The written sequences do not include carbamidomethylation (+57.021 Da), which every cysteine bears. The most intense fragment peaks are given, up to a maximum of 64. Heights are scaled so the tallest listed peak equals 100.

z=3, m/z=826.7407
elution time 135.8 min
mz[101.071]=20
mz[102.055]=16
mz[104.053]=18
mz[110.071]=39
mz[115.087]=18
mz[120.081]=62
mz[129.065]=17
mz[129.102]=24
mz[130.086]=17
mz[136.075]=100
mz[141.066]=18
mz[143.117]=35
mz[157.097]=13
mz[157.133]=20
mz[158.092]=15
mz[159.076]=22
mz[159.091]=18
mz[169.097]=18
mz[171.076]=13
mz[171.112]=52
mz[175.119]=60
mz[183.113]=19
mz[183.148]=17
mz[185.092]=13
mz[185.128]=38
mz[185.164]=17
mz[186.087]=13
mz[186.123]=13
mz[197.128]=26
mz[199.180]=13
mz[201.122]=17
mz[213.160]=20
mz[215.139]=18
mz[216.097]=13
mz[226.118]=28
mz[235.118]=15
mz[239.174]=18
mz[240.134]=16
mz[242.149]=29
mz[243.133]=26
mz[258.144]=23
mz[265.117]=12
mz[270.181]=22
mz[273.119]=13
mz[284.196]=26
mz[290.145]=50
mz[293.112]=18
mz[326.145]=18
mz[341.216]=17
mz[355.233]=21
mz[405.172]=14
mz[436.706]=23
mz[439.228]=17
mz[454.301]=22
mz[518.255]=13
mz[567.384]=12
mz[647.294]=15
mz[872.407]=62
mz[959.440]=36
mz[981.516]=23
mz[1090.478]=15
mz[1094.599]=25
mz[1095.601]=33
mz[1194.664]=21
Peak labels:
y1 +R	175.119
y2 +D	290.145
y3 +D	405.172
y4 +L	518.255
y5 +E	647.294
y7 +PQ	872.407
y7++	436.706
y8 +S	959.440
y9 +M	1090.478
b2 +VA	171.112
b3 +V	270.181
b4 +A	341.216
b5 +L	454.301
b6 +I	567.384
y1-NH3	158.092
y2-NH3	273.119
a2	143.117
internal AVA	242.149
internal VAL	284.196
internal AVAL	355.233
imm Q	101.071
imm E	102.055
imm M	104.053
imm Y	136.075
Peptide candidates:
1) VAVALIELYEATDMSPQELDDR: 0.99
Modified residues: none; Chemical formula: C107H172N26O39S; Calculated mass: 2477.1996 Da; Matched intensity: 46%; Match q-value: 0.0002; Protein: BMA-HRP-2, isoform a (Bma-hrp-2, A0A0I9NB42); Residues whose order the peaks leave open: V1-A2, E7-D13, P16-Q17

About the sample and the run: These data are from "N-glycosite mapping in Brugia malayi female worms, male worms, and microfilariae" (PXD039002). Organism(s): Brugia malayi. Recorded for this sample: material: microfilariae; time: microfilariae; treatment: PNGase F deglycosylation in 18O water; extract: total tryptic peptides (no enrichment). Peptides were generated by digestion with trypsin. Spectra were acquired by HCD fragmentation; the instrument was Q Exactive.